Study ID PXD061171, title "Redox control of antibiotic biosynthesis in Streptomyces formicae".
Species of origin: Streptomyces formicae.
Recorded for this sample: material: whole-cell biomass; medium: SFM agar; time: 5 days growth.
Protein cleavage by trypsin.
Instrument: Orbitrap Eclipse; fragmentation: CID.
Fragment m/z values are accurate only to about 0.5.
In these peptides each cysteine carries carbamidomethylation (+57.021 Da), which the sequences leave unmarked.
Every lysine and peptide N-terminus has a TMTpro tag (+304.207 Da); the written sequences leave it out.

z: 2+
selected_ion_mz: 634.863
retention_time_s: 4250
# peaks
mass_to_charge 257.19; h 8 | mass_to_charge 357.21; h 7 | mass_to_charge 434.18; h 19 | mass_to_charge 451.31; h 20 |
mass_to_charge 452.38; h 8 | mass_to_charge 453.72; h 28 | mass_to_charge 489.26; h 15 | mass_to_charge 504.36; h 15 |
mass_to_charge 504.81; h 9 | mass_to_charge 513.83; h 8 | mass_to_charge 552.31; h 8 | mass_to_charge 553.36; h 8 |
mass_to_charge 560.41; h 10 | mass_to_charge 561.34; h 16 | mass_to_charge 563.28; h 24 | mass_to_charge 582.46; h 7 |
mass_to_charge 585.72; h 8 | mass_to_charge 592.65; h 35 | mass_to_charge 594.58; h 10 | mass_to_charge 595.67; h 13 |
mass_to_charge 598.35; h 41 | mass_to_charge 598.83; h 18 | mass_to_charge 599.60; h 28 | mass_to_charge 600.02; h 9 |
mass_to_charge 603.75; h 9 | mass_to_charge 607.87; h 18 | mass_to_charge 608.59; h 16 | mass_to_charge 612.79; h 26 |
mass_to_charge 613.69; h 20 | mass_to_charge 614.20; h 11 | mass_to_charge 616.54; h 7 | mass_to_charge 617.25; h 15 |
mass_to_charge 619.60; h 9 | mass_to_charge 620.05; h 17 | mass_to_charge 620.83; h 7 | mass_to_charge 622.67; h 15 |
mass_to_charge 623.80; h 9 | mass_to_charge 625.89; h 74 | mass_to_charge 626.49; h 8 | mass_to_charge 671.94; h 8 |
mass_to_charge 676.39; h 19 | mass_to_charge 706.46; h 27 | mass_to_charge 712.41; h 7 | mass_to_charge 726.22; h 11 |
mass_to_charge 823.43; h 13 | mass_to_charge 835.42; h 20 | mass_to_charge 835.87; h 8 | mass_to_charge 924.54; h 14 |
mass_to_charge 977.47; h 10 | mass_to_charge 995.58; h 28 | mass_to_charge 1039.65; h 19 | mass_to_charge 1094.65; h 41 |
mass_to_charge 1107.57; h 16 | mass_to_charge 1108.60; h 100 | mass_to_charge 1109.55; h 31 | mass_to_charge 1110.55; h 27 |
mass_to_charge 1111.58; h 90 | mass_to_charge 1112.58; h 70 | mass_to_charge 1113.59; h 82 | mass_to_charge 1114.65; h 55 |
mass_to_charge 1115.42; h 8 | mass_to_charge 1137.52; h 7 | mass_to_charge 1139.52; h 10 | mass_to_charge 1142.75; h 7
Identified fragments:
- y2-NH3, 257.19
- b1, 434.18
- b2, 563.28
- prec-H2O++, 625.89
- b3, 676.39
- y6, 706.46
- b4, 823.43
- y7, 835.42
- b5, 924.54
- b6-H2O, 977.47
- b6, 995.58
- b7, 1094.65
Peptide candidates: {"EELFTAVR": 0.99}
Modifications: only the fixed ones
Chemical formula: C51[13C]7H94N12[15N]2O17
Calculated mass: 1267.7097 Da
Protein: Two-component system response regulator (KY5_5593, A0A291QFZ0)
Residues: 113-120
Measured neutral mass: 1267.711 Da
Residues whose order the peaks leave open: none